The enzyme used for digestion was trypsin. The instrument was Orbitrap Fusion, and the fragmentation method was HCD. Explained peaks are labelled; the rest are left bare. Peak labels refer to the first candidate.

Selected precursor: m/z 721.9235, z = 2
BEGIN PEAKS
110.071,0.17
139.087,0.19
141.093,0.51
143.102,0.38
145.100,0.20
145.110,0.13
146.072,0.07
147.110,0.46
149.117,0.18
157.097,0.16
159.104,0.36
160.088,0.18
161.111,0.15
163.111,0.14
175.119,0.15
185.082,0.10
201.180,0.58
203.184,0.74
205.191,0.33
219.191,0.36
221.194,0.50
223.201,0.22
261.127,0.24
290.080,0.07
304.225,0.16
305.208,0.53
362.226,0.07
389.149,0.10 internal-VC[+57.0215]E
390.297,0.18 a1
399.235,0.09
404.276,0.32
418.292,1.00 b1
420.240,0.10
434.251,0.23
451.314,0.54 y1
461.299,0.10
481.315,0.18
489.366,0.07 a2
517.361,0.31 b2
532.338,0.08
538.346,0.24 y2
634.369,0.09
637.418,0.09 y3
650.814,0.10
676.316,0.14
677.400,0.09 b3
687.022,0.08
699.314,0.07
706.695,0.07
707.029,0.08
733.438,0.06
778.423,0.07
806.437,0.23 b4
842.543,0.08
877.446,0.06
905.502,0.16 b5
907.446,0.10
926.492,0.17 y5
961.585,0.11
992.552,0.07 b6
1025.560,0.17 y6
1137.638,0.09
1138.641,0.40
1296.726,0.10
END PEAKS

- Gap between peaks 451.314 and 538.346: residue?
  The spacing comes out at 87.032. That corresponds to serine (S), residue mass 87.032.

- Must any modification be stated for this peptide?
  Yes, it carries an iTRAQ 8-plex tag on the N-terminus, carbamidomethylation on C3 and an iTRAQ 8-plex tag on K7.

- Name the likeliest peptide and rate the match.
  [+304.2054]-LVC[+57.0215]EVSK[+304.2054]
Probability correct: 98%

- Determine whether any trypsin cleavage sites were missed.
  No missed cleavages.

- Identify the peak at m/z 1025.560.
  That's y6 at m/z 1025.560, in other words the last 6 residues (VCEVSK), charge 1+.

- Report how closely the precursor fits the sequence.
  Error -6.9 ppm vs. calculated m/z 721.9285.